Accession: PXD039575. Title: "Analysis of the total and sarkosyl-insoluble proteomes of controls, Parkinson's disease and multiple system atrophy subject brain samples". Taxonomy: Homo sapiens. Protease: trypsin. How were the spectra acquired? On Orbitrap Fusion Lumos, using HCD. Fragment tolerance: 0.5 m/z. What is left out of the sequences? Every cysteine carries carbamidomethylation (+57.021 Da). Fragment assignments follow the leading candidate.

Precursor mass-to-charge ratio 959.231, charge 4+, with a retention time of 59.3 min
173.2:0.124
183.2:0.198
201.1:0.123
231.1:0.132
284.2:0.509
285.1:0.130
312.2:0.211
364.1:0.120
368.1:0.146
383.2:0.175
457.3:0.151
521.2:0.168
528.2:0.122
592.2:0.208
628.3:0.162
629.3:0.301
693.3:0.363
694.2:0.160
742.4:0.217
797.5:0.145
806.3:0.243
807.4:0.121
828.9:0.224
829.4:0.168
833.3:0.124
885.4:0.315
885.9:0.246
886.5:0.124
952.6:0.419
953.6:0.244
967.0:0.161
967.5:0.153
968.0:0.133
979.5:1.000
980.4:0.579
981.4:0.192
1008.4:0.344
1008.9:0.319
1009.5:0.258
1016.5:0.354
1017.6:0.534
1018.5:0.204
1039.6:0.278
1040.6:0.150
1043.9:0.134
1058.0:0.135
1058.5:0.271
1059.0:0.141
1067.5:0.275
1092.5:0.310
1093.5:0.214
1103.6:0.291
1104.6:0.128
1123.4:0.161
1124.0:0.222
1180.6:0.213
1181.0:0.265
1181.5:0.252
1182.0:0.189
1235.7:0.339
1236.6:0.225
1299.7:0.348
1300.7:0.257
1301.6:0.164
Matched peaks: no assignments
What it could be: unidentified
Precursor neutral mass: 3832.895 Da